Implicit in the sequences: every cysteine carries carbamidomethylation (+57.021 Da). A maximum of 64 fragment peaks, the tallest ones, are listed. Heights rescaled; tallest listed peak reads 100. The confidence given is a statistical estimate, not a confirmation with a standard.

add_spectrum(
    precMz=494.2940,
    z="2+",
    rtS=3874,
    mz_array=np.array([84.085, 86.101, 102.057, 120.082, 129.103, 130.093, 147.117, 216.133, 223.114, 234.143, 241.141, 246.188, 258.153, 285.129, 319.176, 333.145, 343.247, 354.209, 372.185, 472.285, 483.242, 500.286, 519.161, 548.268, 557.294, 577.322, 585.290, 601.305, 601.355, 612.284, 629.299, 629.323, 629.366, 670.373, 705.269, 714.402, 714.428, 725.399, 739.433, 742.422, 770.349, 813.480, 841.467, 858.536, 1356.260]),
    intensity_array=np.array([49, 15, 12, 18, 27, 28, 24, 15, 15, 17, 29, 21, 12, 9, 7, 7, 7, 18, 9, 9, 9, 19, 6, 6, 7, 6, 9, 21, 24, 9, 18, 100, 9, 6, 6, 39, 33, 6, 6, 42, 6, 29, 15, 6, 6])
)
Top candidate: TRLEELVK (confidence 90%)
Mods: none
Calculated monoisotopic mass: 986.5760 Da
Error: -2.6 ppm
Share of listed intensity explained: 35%
Backbone bonds with an ion: 5 of 7
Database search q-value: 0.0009
Measured neutral mass: 986.573 Da
Residues the ladder does not order: T1-R2, L3-E4
Peak labels:
ion	m/z
y1-H2O	129.10
b2	258.15
a3	343.25
b3-NH3	354.21
a4	472.29
b4	500.29
b5	629.32
b6	742.42
a7	813.48
b7	841.47

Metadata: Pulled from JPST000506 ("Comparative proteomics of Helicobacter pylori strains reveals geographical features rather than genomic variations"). Experimental condition: organism: Helicobacter pylori. Cleaved with trypsin.